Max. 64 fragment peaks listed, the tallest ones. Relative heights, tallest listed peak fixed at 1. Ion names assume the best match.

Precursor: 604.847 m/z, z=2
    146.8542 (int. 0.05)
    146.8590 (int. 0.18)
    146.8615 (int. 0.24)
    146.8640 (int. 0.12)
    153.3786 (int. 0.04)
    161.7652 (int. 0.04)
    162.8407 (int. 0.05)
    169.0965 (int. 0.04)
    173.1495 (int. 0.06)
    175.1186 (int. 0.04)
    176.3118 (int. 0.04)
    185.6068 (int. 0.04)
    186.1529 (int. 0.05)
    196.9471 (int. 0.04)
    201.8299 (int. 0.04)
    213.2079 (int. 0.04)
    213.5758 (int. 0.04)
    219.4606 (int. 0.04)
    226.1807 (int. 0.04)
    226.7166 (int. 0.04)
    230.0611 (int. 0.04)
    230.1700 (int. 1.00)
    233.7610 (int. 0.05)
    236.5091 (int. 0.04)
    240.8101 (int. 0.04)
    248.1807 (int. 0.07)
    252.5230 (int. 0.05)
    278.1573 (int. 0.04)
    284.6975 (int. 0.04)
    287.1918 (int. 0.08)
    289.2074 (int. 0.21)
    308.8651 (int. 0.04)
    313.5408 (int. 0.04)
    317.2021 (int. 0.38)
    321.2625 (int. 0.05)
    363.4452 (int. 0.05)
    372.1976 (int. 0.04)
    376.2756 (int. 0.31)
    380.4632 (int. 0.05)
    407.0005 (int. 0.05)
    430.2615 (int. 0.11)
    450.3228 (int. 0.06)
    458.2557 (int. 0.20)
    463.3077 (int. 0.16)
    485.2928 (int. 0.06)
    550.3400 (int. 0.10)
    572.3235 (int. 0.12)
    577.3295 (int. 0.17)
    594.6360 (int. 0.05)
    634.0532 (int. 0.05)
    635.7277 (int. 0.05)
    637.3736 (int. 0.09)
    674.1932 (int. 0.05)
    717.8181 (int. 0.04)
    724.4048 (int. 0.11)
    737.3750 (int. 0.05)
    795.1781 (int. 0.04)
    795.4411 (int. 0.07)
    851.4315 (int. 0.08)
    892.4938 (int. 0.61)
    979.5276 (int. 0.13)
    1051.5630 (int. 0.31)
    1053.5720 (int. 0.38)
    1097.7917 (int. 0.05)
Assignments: {"376.2756": "y1 +K[+229.1629]", "463.3077": "y2 +S", "550.3400": "y3 +S", "637.3736": "y4 +S", "724.4048": "y5 +S", "795.4411": "y6 +A", "892.4938": "y7 +P", "317.2021": "b1 +[+229.1629]-S", "485.2928": "b3 +PA", "572.3235": "b4 +S", "289.2074": "a1", "230.1700": "intact tag"}
First choice: [+229.1629]-SPASSSSK[+229.1629]
Confidence: 0.99
PTMs: a TMT 6/10/11-plex tag on the N-terminus and a TMT 6/10/11-plex tag on K8 | Intensity explained: 46% | Measured neutral mass: 1207.679 Da | Order not fixed by the main ion series: none

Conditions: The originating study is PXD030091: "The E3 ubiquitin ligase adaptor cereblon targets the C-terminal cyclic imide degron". The study covers Homo sapiens and Bos taurus. Sample conditions: strain: HEK293T; material: cells. Proteins were proteolysed with trypsin. Fragmentation: HCD; instrument: Orbitrap Fusion Lumos.